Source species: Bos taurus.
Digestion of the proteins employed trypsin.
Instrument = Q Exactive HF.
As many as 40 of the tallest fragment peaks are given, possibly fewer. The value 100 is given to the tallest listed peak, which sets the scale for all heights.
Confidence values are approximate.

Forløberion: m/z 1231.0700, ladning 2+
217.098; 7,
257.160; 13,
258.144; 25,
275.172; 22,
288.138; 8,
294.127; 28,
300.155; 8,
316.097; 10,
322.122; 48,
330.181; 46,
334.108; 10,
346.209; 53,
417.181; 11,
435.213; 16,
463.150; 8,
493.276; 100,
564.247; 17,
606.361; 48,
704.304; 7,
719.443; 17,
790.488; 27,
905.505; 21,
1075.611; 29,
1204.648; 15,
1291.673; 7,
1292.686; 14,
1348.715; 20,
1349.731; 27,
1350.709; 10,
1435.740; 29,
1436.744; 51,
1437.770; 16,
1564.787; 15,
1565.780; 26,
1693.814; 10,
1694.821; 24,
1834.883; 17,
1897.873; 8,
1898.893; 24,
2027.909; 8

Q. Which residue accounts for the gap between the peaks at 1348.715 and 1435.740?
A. The two peaks differ by 87.025; this matches serine (S), residue mass 87.032.

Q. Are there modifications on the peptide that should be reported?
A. Yes, it carries propionamide on C2 and oxidation on M6.

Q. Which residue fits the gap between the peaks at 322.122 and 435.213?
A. The gap amounts to 113.091; the matching residue is leucine or isoleucine (L/I) at residue mass 113.084.

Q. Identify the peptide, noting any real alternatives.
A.
1. FC[+71.0371]LEGM[+15.9949]EESGSEGLDALIFAQK (99%)

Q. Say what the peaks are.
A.
257.160	y2-18
258.144	y2-17
275.172	y2
288.138	internal C[+71.0371]L
294.127	a2
300.155	internal LEG
316.097	internal EGM[+15.9949]-18
322.122	b2
334.108	internal EGM[+15.9949]
346.209	y3
417.181	internal C[+71.0371]LE
435.213	b3
463.150	internal EGM[+15.9949]E
493.276	y4
564.247	b4
606.361	y5
704.304	b6-64
719.443	y6
790.488	y7
905.505	y8
1075.611	y10
1204.648	y11
1291.673	y12
1348.715	y13
1435.740	y14
1564.787	y15
1565.780	y15 iso1
1693.814	y16
1897.873	y18

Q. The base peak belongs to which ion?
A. The peak at m/z 493.276 is assigned to y4, which represents the last 4 residues (FAQK), charge 1+.